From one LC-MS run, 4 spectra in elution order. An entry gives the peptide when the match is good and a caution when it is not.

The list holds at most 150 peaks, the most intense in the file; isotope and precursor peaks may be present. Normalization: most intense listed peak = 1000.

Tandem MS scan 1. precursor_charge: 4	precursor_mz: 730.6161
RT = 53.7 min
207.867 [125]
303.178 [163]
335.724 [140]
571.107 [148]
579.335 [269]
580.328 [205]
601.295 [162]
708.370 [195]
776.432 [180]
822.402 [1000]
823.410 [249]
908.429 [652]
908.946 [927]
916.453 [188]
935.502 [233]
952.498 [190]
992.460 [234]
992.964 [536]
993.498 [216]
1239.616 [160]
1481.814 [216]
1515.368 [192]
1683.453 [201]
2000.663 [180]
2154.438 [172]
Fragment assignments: y2+ = 303.18, y4+ = 579.34, y10-NH3++ = 601.30, y5+ = 708.37, b7+ = 776.43, y6+ = 822.40, y6+ M+1 = 823.41, b16++ = 908.43, y7+ = 935.50, b18++ = 992.46, b18++ M+1 = 992.96, b11+ = 1239.62
Shortlist: {"KGNIYSINEGYAKDFDPAINEYIQR at M+1": "90%"}
Share of listed intensity explained: 57%; Taxon: Rattus norvegicus

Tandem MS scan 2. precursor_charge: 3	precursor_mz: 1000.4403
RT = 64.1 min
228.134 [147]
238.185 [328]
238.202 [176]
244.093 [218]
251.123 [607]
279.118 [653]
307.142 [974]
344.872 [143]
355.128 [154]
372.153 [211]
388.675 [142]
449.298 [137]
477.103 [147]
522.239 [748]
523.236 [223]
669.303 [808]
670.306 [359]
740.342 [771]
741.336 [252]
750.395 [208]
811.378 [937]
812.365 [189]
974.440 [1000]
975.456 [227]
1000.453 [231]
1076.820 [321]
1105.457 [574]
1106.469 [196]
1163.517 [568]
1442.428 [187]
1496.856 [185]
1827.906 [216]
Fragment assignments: int(VQ) = 228.13, int(QD) = 244.09, a2+ = 251.12, b2+ = 279.12, y2+ = 307.14, int(QDQ) = 372.15, y4+ = 522.24, y5+ = 669.30, y5+ M+1 = 670.31, y6+ = 740.34, y7+ = 811.38, y8+ = 974.44, b9+ = 1163.52
Shortlist: {"MFMAYKDLYMVQDQQMYAAFSQC(+57.02)K at M+2": "45%", "MFMAYKDLYMVQ(+0.98)DQQMYAAFSQC(+57.02)K at M+1": "15%", "MFMAYKDLYMVQDQ(+0.98)QMYAAFSQC(+57.02)K at M+1": "15%", "MFMAYKDLYMVQDQQ(+0.98)MYAAFSQC(+57.02)K at M+1": "15%"}
Taxon: Rattus norvegicus

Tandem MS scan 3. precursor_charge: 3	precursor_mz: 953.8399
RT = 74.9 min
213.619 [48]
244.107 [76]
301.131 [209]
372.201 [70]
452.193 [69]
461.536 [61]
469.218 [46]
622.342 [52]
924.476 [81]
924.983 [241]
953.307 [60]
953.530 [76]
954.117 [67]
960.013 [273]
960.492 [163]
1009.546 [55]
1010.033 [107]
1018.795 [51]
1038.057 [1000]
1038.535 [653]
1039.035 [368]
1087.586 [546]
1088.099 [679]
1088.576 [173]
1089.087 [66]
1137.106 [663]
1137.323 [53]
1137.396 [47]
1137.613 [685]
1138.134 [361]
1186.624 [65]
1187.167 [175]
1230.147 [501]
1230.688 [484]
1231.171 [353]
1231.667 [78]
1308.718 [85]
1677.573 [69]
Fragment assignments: b2+ = 244.11, b3+ = 301.13, b5-H2O+ = 469.22, y11-H2O++ = 622.34, y17++ = 924.48, y17++ M+1 = 924.98, y18++ = 960.01, y19++ = 1009.55, y20++ = 1038.06, y21++ = 1087.59, y22++ = 1137.11, y22++ M+1 = 1137.61, y24++ = 1230.15
Shortlist: {"GWGVSVVVGVAASGEEISTRPFQLVTGR at M+1": "75%"}

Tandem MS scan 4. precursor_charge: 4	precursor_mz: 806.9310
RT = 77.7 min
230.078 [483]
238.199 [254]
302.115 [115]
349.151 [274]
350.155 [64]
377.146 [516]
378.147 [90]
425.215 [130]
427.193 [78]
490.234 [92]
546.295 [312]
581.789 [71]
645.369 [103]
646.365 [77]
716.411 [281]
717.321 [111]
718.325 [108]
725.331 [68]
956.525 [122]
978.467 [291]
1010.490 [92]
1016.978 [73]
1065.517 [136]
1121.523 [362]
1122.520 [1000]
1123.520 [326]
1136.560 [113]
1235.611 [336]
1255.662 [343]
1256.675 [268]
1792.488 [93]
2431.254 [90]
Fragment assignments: int(PNSQ) = 427.19, y5+ = 546.30, y6+ = 645.37, y7+ = 716.41, b5+ = 725.33, b7+ = 1010.49, y12+ = 1255.66, y12+ M+1 = 1256.68
Shortlist: {"YRNYQVWTSLLDWLKPNSQLAVQGVSR at M+3": "60%"}

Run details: The sample derives from Rattus norvegicus. Conditions of this sample: treatment: vehicle (DMSO); dose: 0 µM (1% DMSO); time: 24 h. The proteins were cleaved with trypsin. Measurements were performed with Q Exactive as the instrument.